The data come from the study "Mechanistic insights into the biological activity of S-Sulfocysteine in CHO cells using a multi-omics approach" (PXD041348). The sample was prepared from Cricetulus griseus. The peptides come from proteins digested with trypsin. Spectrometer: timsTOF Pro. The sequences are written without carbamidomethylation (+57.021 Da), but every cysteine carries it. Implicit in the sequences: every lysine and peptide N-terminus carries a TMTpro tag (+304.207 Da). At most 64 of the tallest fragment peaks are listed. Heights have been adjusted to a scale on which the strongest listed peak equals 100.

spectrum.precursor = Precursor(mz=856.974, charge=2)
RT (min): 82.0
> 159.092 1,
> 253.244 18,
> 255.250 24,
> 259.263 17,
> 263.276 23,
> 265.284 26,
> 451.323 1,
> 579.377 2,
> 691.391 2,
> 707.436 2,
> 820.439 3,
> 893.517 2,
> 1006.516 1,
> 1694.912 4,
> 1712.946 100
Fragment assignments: y1 (451.323), y2 (579.377), y3 (707.436), y4 (893.517), b4 (691.391), b5 (820.439), b6 (1006.516), p (1712.946), W immonium (159.092)
Top hit: SEAVEWQQK, 0.90
Molecular formula: C64[13C]14H123N15[15N]4O23; Theoretical neutral mass: 1711.9390 Da; Bond coverage: 5 of 8; Peptide ends: one end was not made by the enzyme; Stretches of unproven order: S1-V4